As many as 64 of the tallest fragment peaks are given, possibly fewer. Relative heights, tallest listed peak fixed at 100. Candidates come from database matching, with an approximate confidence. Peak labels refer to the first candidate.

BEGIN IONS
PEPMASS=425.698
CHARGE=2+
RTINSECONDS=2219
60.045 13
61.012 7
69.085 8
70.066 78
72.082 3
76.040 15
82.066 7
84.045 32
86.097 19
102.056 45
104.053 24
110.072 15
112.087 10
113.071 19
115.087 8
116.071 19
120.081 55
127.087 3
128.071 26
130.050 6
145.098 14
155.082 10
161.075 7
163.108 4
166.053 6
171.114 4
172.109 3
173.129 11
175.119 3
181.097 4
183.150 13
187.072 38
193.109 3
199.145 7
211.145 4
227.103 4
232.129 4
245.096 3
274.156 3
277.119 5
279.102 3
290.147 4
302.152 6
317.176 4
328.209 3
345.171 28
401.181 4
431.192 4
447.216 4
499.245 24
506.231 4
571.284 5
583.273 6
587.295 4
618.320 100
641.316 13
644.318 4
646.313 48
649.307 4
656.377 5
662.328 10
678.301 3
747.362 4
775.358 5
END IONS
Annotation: y1 +G = 76.040, y5 = 506.231, y6 +R = 662.328, b3 +GMR = 345.171, b5 +PG = 499.245, b6 +F = 646.313, b7 +E = 775.358, y2-18 = 187.072, y6-18 = 644.318, a2 = 161.075, a3 = 317.176, a6 = 618.320, a7 = 747.362, internal-PG-28 = 127.087, internal-PG = 155.082, internal-FE = 277.119, internal-PGF = 302.152, internal-PGFE = 431.192, imm(P) = 70.066, imm(E-18) = 84.045, imm(E) = 102.056, imm(M) = 104.053, imm(R-17) = 112.087, imm(F) = 120.081
Possible peptides: {"GMRPGFEG": 0.99}
Modified residues: none | Bonds covered: 5 of 7 | Protein's organism: Homo sapiens | Precursor neutral mass: 849.381 Da | Residues whose order the peaks leave open: G1-M2, P4-G5

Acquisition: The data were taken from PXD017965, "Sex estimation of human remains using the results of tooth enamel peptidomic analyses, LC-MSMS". Taxon: Homo sapiens. Sample details: material: tooth enamel (archaeological remains). There was no protease digestion in this experiment. The instrument used was Q Exactive.